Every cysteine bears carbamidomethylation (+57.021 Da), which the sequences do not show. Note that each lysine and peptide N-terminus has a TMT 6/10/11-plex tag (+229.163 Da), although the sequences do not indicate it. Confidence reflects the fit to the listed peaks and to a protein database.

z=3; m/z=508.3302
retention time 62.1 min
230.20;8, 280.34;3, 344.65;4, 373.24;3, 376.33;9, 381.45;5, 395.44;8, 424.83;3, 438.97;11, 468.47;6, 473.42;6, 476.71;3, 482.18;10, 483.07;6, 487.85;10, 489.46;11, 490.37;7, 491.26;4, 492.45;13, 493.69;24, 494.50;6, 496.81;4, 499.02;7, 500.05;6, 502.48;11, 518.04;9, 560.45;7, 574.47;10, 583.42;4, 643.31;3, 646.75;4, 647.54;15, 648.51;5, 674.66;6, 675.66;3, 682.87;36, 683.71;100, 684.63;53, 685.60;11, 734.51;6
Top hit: KTTSSALK (confidence 0.99)
Mods: only the fixed ones | Theoretical neutral mass: 1521.9699 Da | Mass error: -0.7 ppm | Intensity explained: 23% | Bond coverage: 5 of 7 | Source protein: Phosphatidylinositol 4-phosphate 5-kinase type-1 alpha (PIP5K1A, Q99755) | Residues: 79-86 | Precursor neutral mass: 1521.969 Da | Order not shown by the fragments: K1-T3
Explained peaks: y1 (376.33); b4^2 (438.97); b5^2 (482.18); y2 (489.46); precursor-18^3 (502.48); b6^2 (518.04); y3 (560.45); b7^2 (574.47); y4 (647.54); y4 M+1 (648.51); y5 (734.51)

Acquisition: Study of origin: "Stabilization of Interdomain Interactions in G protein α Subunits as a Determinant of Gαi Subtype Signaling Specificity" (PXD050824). Species sampled: Homo sapiens. enzyme=trypsin. For these measurements the instrument was Orbitrap Fusion and fragmentation was done by CID. Fragment m/z values are accurate only to about 0.5.